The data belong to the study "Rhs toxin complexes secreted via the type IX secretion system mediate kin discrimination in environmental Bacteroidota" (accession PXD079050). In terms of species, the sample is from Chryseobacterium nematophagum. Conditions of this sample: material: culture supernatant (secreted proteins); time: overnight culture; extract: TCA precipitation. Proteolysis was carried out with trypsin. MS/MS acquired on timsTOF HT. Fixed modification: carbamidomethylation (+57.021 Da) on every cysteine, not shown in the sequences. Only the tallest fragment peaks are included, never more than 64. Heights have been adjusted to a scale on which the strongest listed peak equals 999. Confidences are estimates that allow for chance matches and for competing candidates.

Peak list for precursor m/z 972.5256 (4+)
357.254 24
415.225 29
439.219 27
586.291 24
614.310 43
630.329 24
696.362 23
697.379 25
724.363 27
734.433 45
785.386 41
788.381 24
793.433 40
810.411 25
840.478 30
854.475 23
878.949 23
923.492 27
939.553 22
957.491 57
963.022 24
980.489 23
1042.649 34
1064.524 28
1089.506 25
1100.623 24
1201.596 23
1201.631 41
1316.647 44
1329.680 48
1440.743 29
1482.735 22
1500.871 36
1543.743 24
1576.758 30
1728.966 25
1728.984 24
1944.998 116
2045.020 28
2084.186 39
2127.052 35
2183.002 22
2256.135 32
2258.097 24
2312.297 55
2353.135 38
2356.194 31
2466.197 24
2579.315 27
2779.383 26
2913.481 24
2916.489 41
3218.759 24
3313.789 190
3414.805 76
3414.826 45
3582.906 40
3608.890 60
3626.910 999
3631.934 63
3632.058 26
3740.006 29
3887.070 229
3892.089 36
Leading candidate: FLPDTPPHLEEAVEIDLNKPMPEILAELSKYPIK
Confidence: high, 90%
Runners-up: none found
PTMs: none
Calculated mass: 3886.0478 Da
Stretches of unproven order: P3-D4, P6-E14, I15-D16, L17-K19, P20-M21, P22-Y31, P32-K34
Fragment matches:
357.254 → y3
1500.871 → y13
1728.966 → y15
2084.186 → y18
2312.297 → y20
3313.789 → y29
3414.826 → y30
3626.910 → y32
3740.006 → y33
3608.890 → y32-H2O
3887.070 → prec